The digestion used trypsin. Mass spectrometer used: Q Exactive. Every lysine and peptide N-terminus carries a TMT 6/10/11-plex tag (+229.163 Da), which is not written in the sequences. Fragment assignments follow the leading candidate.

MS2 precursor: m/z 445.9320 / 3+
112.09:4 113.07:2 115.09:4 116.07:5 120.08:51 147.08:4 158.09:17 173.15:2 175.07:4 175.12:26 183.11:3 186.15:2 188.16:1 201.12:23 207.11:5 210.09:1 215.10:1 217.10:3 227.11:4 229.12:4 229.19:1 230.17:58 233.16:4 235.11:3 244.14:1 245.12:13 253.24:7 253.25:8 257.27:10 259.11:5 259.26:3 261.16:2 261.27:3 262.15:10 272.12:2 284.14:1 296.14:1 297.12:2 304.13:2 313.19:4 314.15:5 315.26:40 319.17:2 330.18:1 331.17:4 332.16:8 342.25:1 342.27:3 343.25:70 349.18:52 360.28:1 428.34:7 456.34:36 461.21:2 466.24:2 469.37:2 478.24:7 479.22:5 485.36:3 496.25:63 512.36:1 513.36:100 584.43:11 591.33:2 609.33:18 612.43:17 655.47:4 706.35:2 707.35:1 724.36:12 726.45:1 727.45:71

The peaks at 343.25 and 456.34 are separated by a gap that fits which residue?
The two peaks differ by 113.09; this matches leucine or isoleucine (L/I), residue mass 113.08.

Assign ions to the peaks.
175.12: y1; 262.15: y2; 349.18: y3; 496.25: y4; 609.33: y5; 724.36: y6; 343.25: b1; 456.34: b2; 513.36: b3; 612.43: b4; 727.45: b5; 158.09: y1-NH3; 244.14: y2-H2O; 245.12: y2-NH3; 331.17: y3-H2O; 332.16: y3-NH3; 478.24: y4-H2O; 479.22: y4-NH3; 591.33: y5-H2O; 706.35: y6-H2O; 315.26: a1; 428.34: a2; 485.36: a3; 584.43: a4; 147.08: int(SS-CO); 175.07: int(SS); 201.12: int(DL-CO); 207.11: int(FS-CO); 215.10: int(VD); 217.10: int(FS-H2O); 229.12: int(DL); 233.16: int(LF-CO); 235.11: int(FS); 261.16: int(LF); 272.12: int(GVD); 112.09: immonium R-NH3; 120.08: immonium F; 230.17: intact tag

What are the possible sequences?
IIGVDLFSSR
Estimated confidence: almost certain, 99%
Other possibilities: none found

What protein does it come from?
Alcohol dehydrogenase 1 (KIW84_052486, A0A9D5AHH6, Pisum sativum), residues 224 to 233.

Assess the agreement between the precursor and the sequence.
Calculated m/z 445.9326 implies an error of -1.4 ppm.

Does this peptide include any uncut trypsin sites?
Zero missed sites.

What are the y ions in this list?
y1, y2, y3, y4, y5 and y6.